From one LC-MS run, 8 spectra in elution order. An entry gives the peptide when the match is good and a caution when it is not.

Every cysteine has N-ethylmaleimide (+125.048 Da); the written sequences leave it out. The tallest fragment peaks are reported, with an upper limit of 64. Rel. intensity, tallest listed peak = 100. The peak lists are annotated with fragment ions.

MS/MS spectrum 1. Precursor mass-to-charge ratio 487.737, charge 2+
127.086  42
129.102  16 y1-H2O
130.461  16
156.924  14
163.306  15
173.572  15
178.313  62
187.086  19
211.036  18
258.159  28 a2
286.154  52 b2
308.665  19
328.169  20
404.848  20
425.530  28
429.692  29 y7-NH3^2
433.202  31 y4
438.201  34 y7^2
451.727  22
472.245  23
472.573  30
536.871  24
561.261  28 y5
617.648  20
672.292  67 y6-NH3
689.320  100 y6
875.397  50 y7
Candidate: VWQQGNDK
P(correct): 0.85
Intensity explained: 52%
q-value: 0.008
Order taken from the database: G5-K8

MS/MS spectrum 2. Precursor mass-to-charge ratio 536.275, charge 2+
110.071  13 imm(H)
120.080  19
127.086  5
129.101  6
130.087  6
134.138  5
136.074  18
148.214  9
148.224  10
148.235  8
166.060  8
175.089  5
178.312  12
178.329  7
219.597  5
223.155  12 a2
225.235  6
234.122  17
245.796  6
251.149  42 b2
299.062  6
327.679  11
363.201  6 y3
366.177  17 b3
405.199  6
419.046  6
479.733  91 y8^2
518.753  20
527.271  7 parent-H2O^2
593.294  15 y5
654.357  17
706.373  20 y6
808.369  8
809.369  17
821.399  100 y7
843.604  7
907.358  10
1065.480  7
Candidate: LHDLTESTR
P(correct): 0.90
Intensity explained: 55%
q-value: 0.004
Order taken from the database: T5-E6, S7-R9

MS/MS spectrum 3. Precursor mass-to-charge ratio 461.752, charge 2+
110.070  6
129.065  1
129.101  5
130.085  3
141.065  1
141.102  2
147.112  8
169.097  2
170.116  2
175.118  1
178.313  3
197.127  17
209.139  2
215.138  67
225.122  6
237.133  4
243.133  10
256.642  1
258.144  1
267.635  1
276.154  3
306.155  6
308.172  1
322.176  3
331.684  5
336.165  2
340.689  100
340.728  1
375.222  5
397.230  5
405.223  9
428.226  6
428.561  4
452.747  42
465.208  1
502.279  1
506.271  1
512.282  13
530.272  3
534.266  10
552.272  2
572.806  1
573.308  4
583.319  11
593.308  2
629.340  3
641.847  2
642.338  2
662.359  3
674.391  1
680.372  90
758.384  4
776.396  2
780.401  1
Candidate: not identified

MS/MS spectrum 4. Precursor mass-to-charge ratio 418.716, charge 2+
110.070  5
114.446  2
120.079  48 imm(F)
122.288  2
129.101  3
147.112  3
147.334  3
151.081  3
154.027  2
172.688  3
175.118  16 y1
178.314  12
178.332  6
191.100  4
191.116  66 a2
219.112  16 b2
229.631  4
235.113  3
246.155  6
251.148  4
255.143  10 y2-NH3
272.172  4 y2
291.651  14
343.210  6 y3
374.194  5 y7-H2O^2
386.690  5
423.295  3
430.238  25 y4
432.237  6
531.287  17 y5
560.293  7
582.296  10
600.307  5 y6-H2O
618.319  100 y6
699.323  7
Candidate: AFSTSAPR
P(correct): 0.98
Intensity explained: 73%
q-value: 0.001
Order taken from the database: A1-F2

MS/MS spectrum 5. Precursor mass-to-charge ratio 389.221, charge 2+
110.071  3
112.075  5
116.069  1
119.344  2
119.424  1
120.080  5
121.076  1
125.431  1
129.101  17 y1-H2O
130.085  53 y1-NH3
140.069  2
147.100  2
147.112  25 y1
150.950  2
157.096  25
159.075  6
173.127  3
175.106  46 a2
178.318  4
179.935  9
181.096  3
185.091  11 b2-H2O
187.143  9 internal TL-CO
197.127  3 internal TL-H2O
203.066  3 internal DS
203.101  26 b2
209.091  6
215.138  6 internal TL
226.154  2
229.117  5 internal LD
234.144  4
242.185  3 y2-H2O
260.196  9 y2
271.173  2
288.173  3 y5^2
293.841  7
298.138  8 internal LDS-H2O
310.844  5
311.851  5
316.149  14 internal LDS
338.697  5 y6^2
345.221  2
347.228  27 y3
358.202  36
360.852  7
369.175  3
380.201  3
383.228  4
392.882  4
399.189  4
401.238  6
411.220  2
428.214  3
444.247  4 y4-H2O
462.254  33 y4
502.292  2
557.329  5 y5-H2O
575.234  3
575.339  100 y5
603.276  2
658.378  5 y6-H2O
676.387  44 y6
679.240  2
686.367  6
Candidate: TTLDSLK
P(correct): 0.95
Intensity explained: 70%
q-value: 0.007
Order taken from the database: none

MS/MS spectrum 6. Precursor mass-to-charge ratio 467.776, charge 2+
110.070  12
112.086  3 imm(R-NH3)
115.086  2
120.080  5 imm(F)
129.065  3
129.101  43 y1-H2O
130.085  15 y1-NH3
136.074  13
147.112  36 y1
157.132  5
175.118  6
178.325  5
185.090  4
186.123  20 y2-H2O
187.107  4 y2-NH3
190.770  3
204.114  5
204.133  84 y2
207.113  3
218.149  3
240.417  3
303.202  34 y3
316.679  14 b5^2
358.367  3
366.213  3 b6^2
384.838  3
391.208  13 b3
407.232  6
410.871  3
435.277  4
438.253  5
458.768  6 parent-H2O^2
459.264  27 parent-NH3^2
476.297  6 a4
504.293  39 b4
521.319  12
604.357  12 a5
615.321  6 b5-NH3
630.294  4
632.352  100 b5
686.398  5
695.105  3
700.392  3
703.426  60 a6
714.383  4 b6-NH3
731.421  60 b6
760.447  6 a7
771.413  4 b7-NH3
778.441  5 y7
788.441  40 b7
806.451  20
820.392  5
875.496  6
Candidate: RSFLQVGK
P(correct): 0.90
Intensity explained: 81%
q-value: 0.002
Order taken from the database: S2-F3

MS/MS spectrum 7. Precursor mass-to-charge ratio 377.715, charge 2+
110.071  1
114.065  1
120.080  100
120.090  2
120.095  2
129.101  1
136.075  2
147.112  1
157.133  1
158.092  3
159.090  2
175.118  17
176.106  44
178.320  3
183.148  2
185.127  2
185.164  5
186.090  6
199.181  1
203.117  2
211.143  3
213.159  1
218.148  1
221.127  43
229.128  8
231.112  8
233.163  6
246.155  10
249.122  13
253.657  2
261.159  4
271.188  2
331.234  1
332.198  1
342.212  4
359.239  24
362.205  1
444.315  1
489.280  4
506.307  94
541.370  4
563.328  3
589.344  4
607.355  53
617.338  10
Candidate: none found

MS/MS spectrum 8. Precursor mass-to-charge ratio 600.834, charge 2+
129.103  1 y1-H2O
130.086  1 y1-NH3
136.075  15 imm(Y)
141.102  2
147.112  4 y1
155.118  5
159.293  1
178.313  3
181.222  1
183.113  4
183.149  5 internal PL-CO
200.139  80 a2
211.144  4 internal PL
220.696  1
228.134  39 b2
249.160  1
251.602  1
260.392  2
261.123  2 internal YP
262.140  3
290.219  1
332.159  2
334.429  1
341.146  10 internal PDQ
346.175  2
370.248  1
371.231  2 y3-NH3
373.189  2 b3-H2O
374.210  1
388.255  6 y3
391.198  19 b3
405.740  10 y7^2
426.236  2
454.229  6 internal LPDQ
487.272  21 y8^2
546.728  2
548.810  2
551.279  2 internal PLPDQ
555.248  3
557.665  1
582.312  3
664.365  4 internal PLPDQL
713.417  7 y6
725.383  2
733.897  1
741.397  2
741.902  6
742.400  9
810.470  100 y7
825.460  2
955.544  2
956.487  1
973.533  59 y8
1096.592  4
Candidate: NIYPLPDQLK
P(correct): 0.90
Intensity explained: 84%
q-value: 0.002
Order taken from the database: N1-I2, L5-D7, Q8-L9

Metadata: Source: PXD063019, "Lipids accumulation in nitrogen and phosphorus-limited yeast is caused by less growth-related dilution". Organisms in this study: Yarrowia lipolytica and Rhodotorula toruloides. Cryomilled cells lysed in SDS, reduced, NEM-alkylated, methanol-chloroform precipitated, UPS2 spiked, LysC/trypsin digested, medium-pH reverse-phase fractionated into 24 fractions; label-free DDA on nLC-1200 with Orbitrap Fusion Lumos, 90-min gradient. The sample: strain: IFO0880; material: cells; method: label-free data-dependent acquisition, Orbitrap Fusion Lumos. Cleavage enzyme: trypsin. Peptide fragmentation: HCD.